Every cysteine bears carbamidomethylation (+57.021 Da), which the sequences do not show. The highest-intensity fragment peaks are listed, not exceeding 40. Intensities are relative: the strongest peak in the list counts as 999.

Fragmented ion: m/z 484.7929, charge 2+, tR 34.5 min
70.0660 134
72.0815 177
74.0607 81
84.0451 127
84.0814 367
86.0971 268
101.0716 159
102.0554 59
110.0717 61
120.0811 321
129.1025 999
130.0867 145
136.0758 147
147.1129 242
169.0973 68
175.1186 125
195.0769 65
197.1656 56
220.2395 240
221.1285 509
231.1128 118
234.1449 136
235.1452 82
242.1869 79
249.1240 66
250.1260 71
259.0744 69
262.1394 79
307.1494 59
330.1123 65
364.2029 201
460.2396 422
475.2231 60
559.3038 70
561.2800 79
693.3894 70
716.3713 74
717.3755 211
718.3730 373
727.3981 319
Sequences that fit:
1) KLPAVPESK | 99%
Calculated monoisotopic mass: 967.5702 Da
Mass error: +1.0 ppm
Explained intensity: 53%
Protein match: Large ribosomal subunit protein uL30 (RpL7, P32100)
Precursor neutral mass: 967.571 Da
Peak assignments: 147.1129 is y1 | 234.1449 is y2 | 460.2396 is y4 | 559.3038 is y5 | 727.3981 is y7 | 364.2029 is y7^2 | 242.1869 is b2 | 129.1025 is y1-H2O | 130.0867 is y1-NH3 | 70.0660 is P immonium | 72.0815 is V immonium | 84.0451 is E-H2O immonium | 84.0814 is K-NH3 immonium | 86.0971 is L/I immonium | 102.0554 is E immonium

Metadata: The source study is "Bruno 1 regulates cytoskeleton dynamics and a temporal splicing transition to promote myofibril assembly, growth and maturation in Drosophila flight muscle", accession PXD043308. Sample origin: Drosophila melanogaster. Experimental condition: material: flight muscle. enzyme=trypsin. The fragmentation method was HCD, and the measurements were made on Q Exactive HF.